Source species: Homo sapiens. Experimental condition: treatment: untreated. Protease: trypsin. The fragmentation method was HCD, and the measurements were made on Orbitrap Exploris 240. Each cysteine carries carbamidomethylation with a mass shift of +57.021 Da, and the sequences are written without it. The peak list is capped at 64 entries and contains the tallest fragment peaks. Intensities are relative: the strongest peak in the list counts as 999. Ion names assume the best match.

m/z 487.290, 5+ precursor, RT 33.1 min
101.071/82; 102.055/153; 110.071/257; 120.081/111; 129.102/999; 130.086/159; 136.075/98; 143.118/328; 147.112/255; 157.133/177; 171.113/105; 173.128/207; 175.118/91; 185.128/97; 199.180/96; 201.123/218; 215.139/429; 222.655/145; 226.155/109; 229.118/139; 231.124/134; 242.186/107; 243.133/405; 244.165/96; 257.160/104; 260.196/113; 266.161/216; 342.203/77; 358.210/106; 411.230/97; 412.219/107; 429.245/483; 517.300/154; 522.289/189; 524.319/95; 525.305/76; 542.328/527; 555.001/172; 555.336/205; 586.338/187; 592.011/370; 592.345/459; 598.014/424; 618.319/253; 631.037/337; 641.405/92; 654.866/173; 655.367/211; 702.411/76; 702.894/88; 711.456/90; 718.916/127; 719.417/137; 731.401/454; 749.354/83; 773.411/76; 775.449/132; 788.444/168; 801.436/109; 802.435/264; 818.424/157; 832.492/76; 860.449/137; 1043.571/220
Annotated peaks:
- y1 +K, 147.112
- y2 +L, 260.196
- y4 +EQ, 517.300
- y7 +ATE, 818.424
- y9 +PK, 1043.571
- y9++, 522.289
- y10++ +K, 586.338
- y11++ +H, 654.866
- y12++ +K, 718.916
- y13++ +L, 775.449
- y14+++ +L, 555.001
- y15+++ +E, 598.014
- y16+++ +V, 631.037
- b2 +KQ, 257.160
- b3 +T, 358.210
- b4 +A, 429.245
- b5 +L, 542.328
- y1-H2O, 129.102
- y1-NH3, 130.086
- y2-H2O, 242.186
- b2-H2O++, 120.081
- b4-H2O, 411.230
- b4-NH3, 412.219
- b5-H2O, 524.319
- b5-NH3, 525.305
- int. LVE, 342.203
- imm(Q), 101.071
- imm(E), 102.055
- imm(H), 110.071
- y14+++ isotope, 555.336
- y11++ isotope, 655.367
- y12++ isotope, 719.417
Candidate peptides:
1. KQTALVELLKHKPKATEEQLK [firm]
Mods: none | Chemical formula: C109H190N30O32 | Monoisotopic mass: 2431.4162 Da | Intensity explained: 53% | Bond coverage: 15 of 20 | Protein: Albumin (ALB, P02769) | Species: Bos taurus | Observed mass: 2431.414 Da | Residues the ladder does not order: K1-Q2, P13-K14, A15-E17, E18-Q19